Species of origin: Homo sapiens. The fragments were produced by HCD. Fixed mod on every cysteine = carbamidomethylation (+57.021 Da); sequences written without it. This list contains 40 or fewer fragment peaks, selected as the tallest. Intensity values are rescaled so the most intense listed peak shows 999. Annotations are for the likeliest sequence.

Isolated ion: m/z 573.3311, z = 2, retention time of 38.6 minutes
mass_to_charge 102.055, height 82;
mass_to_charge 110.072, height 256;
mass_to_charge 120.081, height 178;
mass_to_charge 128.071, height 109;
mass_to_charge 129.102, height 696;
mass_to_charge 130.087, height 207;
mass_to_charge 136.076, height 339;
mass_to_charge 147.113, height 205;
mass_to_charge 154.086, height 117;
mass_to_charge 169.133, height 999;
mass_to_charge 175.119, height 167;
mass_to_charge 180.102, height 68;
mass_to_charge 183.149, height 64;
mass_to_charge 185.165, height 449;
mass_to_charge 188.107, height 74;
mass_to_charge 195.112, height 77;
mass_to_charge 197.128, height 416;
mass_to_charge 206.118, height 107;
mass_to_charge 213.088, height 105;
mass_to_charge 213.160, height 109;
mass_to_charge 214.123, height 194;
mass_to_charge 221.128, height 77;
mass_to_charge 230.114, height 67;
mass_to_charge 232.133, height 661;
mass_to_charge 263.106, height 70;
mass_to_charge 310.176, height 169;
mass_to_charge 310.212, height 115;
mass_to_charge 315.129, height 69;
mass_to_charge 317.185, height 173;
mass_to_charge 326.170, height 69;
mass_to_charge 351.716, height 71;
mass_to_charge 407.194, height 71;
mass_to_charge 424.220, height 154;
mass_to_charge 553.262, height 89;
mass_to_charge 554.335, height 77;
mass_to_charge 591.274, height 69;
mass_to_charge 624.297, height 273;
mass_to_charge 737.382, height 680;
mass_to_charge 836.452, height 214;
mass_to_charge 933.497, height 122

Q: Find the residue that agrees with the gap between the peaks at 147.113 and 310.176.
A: The residue mass of tyrosine (Y) is 163.063, which matches the gap of 163.063.

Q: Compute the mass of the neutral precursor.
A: 1144.648 Da, calculated as (m/z − 1.00728) × 2.

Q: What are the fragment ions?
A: 102.055 (immonium E) | 129.102 (y1-H2O) | 130.087 (y1-NH3) | 136.076 (immonium Y) | 147.113 (y1) | 185.165 (a2) | 213.160 (b2) | 310.176 (y2) | 310.212 (b3) | 315.129 (internal AEN) | 407.194 (y3-NH3) | 424.220 (y3) | 553.262 (y4) | 624.297 (y5) | 737.382 (y6) | 836.452 (y7) | 933.497 (y8)

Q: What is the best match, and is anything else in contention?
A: {"LVPVLAENYK": "99%"}

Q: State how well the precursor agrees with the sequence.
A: Error -1.4 ppm vs. calculated m/z 573.3319.

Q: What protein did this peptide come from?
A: Lactotransferrin (LTF, P02788), residues 426 to 435.

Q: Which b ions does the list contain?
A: b2 and b3.